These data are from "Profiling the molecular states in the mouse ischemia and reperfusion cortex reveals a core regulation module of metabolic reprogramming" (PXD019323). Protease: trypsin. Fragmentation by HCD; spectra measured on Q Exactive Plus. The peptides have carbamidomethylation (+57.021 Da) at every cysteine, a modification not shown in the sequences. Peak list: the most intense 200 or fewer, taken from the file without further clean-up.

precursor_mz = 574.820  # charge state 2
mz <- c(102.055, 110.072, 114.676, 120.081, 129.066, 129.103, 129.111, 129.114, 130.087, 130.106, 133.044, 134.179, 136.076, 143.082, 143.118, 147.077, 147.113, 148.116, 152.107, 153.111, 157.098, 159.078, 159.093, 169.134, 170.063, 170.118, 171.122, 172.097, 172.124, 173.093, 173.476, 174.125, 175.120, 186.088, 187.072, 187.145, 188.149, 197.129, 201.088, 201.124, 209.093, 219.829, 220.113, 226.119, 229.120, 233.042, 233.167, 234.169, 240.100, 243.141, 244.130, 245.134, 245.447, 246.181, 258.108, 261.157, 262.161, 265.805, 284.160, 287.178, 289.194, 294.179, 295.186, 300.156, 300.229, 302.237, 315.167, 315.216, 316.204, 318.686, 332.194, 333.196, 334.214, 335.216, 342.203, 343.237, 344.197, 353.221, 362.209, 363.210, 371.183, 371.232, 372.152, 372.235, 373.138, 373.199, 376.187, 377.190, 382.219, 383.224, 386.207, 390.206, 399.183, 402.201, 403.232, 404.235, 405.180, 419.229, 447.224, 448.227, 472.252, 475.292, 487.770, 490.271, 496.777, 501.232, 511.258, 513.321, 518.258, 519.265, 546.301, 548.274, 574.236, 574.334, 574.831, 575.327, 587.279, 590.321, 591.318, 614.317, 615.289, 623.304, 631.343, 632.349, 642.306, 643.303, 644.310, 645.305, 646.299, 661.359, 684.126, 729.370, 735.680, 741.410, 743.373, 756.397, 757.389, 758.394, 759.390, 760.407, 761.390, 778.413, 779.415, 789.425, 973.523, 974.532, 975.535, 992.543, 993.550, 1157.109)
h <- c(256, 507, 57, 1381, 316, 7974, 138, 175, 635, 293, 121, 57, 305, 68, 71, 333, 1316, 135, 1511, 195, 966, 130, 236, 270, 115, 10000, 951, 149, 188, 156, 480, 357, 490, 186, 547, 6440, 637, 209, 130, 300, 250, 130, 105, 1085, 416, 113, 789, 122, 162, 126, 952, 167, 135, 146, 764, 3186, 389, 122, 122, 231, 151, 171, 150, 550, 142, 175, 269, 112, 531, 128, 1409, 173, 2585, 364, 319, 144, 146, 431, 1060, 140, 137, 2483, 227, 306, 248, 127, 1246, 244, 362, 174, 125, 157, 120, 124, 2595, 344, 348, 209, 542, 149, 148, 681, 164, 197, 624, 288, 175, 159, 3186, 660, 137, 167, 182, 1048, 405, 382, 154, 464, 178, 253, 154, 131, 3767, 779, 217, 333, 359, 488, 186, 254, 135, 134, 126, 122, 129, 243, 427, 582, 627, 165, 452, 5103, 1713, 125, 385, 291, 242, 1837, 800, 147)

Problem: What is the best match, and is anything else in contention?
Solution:
1) GVK[+86.0368]FIDAANK (confidence 0.90)

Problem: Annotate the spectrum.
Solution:
* 120.081 = imm(F)
* 129.103 = a2
* 130.087 = y1-NH3
* 143.082 = internal AA
* 147.113 = y1
* 148.116 = y1 isotope
* 157.098 = b2
* 159.078 = internal DA-CO
* 186.088 = internal AN
* 187.072 = internal DA
* 201.124 = internal ID-CO
* 229.120 = internal ID
* 244.130 = y2-NH3
* 245.134 = y2-NH3 isotope
* 258.108 = internal DAA
* 261.157 = y2
* 262.161 = y2 isotope
* 300.156 = internal IDA
* 315.167 = y3-NH3
* 332.194 = y3
* 333.196 = y3 isotope
* 334.214 = internal K[+86.0368]F-CO
* 335.216 = internal K[+86.0368]F-CO isotope
* 343.237 = a3
* 353.221 = b3-H2O
* 362.209 = internal K[+86.0368]F
* 363.210 = internal K[+86.0368]F isotope
* 371.232 = b3
* 372.152 = internal DAAN
* 372.235 = b3 isotope
* 376.187 = internal FID
* 377.190 = internal FID isotope
* 386.207 = y4-NH3
* 403.232 = y4
* 404.235 = y4 isotope
* 447.224 = internal FIDA
* 448.227 = internal FIDA isotope
* 475.292 = internal K[+86.0368]FI
* 487.770 = y8-H2O²⁺
* 496.777 = y8²⁺
* 501.232 = y5-NH3
* 518.258 = y5
* 519.265 = y5 isotope
* 590.321 = internal K[+86.0368]FID
* 614.317 = y6-NH3
* 631.343 = y6
* 632.349 = y6 isotope
* 760.407 = y7-H2O
* 761.390 = y7-NH3
* 778.413 = y7
* 779.415 = y7 isotope
* 992.543 = y8
* 993.550 = y8 isotope